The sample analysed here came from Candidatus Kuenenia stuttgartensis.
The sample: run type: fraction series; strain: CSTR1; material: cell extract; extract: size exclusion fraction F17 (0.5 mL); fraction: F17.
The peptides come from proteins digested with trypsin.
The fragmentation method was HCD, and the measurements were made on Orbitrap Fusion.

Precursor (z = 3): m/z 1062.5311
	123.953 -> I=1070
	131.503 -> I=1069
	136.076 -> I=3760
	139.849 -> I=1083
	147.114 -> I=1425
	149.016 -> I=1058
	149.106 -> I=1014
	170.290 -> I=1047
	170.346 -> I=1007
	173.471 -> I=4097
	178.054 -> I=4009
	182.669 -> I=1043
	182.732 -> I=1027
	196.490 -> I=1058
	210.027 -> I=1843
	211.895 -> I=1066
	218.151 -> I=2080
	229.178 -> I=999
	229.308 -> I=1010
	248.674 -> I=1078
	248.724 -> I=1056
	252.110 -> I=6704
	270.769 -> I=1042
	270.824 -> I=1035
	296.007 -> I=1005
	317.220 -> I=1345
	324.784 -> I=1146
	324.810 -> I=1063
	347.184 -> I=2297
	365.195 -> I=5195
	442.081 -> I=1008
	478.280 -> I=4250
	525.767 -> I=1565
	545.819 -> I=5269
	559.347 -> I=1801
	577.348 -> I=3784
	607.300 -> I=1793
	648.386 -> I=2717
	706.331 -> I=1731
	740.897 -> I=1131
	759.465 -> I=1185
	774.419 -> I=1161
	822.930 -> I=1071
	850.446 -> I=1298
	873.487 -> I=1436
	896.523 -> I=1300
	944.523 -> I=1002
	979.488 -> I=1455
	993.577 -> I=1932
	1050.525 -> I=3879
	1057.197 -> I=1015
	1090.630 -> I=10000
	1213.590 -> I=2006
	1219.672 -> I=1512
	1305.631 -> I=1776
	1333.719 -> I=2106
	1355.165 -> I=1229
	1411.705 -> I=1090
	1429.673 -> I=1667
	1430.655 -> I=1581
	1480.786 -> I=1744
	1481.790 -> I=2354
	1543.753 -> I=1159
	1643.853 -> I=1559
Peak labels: 1090.630 y10, 252.110 b2, 545.819 y10++, 365.195 b3, 478.280 b4, 1050.525 b10, 577.348 b5, 136.076 imm Y, 648.386 b6, 1481.790 y13 iso1, 347.184 b3-H2O, 1333.719 y12, 218.151 y2, 1213.590 b11, 993.577 y9, 559.347 y5, 607.300 b11++, 1480.786 y13, 706.331 b13-H2O++, 1429.673 b13, 525.767 b10++, 1643.853 y14, 1219.672 y11, 979.488 b9, 147.114 y1, 317.220 y3, 896.523 y8, 850.446 b8, 759.465 y7, 740.897 y13++
Sequences that fit:
- HNIIVASDEAYSEIYFNEPPHSILEVAK: 99%
Mods: none | Calculated monoisotopic mass: 3184.5717 Da | Mass error: -0.1 ppm | Matched intensity: 65% | Species: Kuenenia stuttgartiensis | Order not shown by the fragments: H1-N2, S7-D8, S12-E13, S22-I23, L24-E25